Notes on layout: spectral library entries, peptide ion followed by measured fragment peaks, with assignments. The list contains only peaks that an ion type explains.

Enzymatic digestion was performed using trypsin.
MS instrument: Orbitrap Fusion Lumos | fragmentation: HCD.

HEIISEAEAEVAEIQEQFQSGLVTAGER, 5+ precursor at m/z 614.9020
<175.118, 31> y1
<300.153, 21> int. AEV
<330.128, 13> int. EAE
<361.180, 40> y3
<371.190, 14> int. EIQ
<420.187, 47> int. FQSG
<432.217, 36> y4
<455.216, 18> b8++
<493.276, 15> b4
<500.236, 17> int. EIQE
<533.265, 100> y5
<555.253, 19> b10++
<562.295, 12> b5-H2O
<604.789, 13> b11++
<632.333, 57> y6
<709.347, 31> b6
<766.376, 12> y14-H2O++
<780.383, 43> b7
<802.438, 22> y8
<889.469, 33> y9
<909.426, 32> b8
<1109.503, 36> b10
<1164.587, 12> y11
Est. probability: 99%

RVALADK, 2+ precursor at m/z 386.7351
<86.096, 5> immonium L/I
<88.039, 5> immonium D
<112.086, 3> immonium R-NH3
<129.101, 57> y1-H2O
<130.085, 60> y1-NH3
<147.112, 51> y1
<157.133, 4> int. AL-CO
<185.127, 5> int. AL
<187.070, 4> int. AD
<228.181, 6> a2
<239.149, 11> b2-NH3
<244.128, 9> y2-H2O
<245.112, 10> y2-NH3
<256.175, 7> b2
<262.138, 36> y2
<284.195, 2> int. VAL
<299.217, 12> a3
<310.186, 14> b3-NH3
<327.212, 49> b3
<333.175, 8> y3
<377.730, 3> precursor-H2O++
<378.224, 3> precursor-NH3++
<412.301, 67> a4
<423.269, 23> b4-NH3
<440.296, 100> b4
<446.259, 2> y4
<483.338, 90> a5
<494.306, 13> b5-NH3
<511.332, 66> b5
<517.295, 3> y5
<609.332, 23> b6-NH3
<616.364, 3> y6
<626.358, 95> b6
Est. probability: 99%

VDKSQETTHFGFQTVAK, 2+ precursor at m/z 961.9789
<201.121, 20> y2-NH3
<218.149, 77> y2
<244.128, 39> int. DK
<317.216, 25> y3
<343.195, 33> b3
<418.263, 65> y4
<430.227, 51> b4
<558.286, 28> b5
<687.326, 29> b6
<750.409, 69> y7
<753.347, 38> b13++
<782.370, 42> y14-NH3++
<790.884, 32> y14++
<794.867, 92> b14-H2O++
<844.396, 38> b15-H2O++
<854.929, 73> y15++
<855.431, 96> y15++ isotope
<897.478, 100> y8
<953.462, 66> precursor-NH3++
<1026.479, 43> b9
<1034.534, 61> y9
<1135.581, 64> y10
<1173.543, 54> b10
<1236.625, 56> y11
<1348.653, 23> y12-NH3
<1365.668, 60> y12
<1377.631, 27> b12
<1476.692, 39> y13-NH3
<1505.689, 31> b13
<1506.688, 33> b13 isotope
<1580.753, 42> y14
Est. probability: 99%